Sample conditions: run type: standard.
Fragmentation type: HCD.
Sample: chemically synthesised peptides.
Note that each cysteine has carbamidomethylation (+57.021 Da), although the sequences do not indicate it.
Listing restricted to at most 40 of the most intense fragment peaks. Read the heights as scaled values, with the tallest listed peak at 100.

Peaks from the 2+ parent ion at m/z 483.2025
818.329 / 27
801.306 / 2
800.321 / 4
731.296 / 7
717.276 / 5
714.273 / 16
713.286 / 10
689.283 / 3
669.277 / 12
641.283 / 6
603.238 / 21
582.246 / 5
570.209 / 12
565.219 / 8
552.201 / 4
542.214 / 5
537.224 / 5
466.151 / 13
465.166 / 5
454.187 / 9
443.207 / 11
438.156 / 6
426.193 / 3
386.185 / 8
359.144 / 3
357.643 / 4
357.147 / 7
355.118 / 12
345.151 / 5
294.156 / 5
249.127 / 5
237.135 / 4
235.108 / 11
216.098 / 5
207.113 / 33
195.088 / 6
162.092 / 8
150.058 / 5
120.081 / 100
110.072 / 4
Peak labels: 120.081 is Imm-F, 207.113 is a2+, 818.329 is y7+, 603.238 is y5+, 714.273 is y6-NH3+, 355.118 is internal-CGH, 443.207 is y4+, 235.108 is b2+, 454.187 is internal-CGHV, 386.185 is y3+, 731.296 is y6+, 195.088 is internal-GH, 150.058 is y1+, 294.156 is internal-GHV, 249.127 is y2+, 717.276 is b6+, 216.098 is internal-SQ, 110.072 is Imm-H, 800.321 is y7-H2O+, 237.135 is internal-HV, 689.283 is a6+, 359.144 is b6++, 801.306 is y7-NH3+
Peptide: FSQCGHVM
Probability correct: 99%
Lower-ranked matches: n/a
Molecular formula: C40H60N12O12S2 | Calculated monoisotopic mass: 964.3895 Da | Mass error: +1.0 ppm | Backbone bonds with an ion: 7 of 7